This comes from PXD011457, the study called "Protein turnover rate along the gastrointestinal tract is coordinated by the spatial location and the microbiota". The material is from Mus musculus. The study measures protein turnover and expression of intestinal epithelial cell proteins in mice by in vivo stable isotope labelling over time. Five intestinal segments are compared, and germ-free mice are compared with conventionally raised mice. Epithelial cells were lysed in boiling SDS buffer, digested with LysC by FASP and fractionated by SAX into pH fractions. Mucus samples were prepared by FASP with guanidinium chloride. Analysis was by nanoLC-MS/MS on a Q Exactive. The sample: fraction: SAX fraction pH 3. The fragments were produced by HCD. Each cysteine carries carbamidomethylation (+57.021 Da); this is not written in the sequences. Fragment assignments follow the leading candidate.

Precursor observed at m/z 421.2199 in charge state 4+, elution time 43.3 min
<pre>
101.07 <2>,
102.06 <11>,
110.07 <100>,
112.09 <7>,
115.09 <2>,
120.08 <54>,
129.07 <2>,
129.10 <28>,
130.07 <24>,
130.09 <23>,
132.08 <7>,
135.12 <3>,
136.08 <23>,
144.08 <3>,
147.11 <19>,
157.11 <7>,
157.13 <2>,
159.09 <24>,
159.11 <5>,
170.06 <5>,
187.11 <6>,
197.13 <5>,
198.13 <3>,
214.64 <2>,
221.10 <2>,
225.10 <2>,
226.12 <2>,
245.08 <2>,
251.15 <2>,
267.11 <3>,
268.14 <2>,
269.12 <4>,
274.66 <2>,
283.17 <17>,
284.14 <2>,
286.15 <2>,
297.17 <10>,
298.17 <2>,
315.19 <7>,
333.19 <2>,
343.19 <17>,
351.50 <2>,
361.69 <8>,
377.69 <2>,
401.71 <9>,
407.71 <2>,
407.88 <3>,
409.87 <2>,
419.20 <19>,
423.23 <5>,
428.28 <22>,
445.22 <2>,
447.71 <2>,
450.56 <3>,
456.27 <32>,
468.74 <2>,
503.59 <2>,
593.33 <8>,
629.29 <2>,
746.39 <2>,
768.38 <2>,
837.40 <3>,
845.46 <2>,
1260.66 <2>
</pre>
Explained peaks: y1 = 147.11 | y2 = 333.19 | y5 = 746.39 | y6 = 845.46 | y6++ = 423.23 | b2 = 343.19 | b3 = 456.27 | b4 = 593.33 | b4++ = 297.17 | b5++ = 361.69 | b6 = 837.40 | b6++ = 419.20 | b7++ = 468.74 | b9+++ = 407.88 | b10+++ = 450.56 | b11++ = 768.38 | y1-H2O = 129.10 | y1-NH3 = 130.09 | a2 = 315.19 | a3 = 428.28 | internal ED = 245.08 | internal IH = 251.15 | internal HE = 267.11 | internal ER-H2O = 268.14 | internal ER = 286.15 | Q immonium = 101.07 | E immonium = 102.06 | H immonium = 110.07 | R-NH3 immonium = 112.09 | W immonium = 159.09
Best hit: RWIHEDVERQWK, probability 99%
Modified residues: none | Formula: C76H112N24O20 | Theoretical neutral mass: 1680.8485 Da | Matched intensity: 64% | Bonds covered: 9 of 11 | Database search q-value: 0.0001 | Protein match: Calumenin (Calu, O35887) | Residues: 103-114 | Precursor neutral mass: 1680.850 Da